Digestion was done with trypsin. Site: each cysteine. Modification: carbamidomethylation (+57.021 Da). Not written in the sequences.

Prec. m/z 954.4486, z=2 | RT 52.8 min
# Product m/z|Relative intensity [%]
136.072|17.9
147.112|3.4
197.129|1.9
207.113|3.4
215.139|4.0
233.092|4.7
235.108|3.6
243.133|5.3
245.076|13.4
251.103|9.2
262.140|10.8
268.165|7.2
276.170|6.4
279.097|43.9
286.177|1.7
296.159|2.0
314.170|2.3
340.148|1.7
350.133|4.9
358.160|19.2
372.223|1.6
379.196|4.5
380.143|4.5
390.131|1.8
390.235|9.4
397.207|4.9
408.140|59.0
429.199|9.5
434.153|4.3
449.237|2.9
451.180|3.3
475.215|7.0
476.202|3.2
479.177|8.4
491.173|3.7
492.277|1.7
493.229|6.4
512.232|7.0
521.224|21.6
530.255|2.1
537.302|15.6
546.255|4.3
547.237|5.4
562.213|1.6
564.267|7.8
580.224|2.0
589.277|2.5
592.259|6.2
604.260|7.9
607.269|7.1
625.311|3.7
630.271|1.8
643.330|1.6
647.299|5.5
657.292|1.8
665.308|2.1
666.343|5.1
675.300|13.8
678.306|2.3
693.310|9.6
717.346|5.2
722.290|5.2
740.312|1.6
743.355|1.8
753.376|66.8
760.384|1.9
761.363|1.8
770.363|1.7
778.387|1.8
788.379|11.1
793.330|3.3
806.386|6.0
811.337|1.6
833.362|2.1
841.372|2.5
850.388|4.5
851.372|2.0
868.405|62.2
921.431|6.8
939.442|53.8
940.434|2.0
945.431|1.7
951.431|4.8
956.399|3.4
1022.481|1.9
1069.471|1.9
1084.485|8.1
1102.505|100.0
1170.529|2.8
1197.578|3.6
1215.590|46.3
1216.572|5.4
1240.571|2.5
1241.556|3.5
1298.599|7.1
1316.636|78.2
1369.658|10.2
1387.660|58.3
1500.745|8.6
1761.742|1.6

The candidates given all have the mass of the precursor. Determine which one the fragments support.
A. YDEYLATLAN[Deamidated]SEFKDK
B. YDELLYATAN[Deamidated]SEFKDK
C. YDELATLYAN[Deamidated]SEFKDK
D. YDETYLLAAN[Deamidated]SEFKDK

Answer: C
Matched b and y ion counts: 11 for A, 13 for B, 19 for C and 11 for D.

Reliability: near certain, 99%
Ion assignments: 147.112: y1; 262.140: y2; 390.235: y3; 537.302: y4; 666.343: y5; 753.376: y6; 868.405: y7; 939.442: y8; 1102.505: y9; 1215.590: y10; 1316.636: y11; 1387.660: y12; 1500.745: y13; 279.097: b2; 408.140: b3; 521.224: b4; 592.259: b5; 693.310: b6; 806.386: b7; 372.223: y3-H2O; 850.388: y7-H2O; 851.372: y7-NH3; 921.431: y8-H2O; 1084.485: y9-H2O; 1197.578: y10-H2O; 1369.658: y12-H2O; 390.131: b3-H2O; 675.300: b6-H2O; 788.379: b7-H2O; 1022.481: b9-H2O; 251.103: a2; 380.143: a3; 493.229: a4; 564.267: a5; 197.129: int. TL-H2O; 207.113: int. YA-CO; 215.139: int. TL; 235.108: int. YA; 243.133: int. EL; 245.076: int. DE; 268.165: int. LAT-H2O; 276.170: int. FK; 286.177: int. LAT; 296.159: int. ELA-H2O; 314.170: int. ELA; 340.148: int. DEL-H2O; 350.133: int. YAN[Deamidated]; 358.160: int. DEL; 429.199: int. DELA; 449.237: int. ATLY; 479.177: int. N[Deamidated]SEF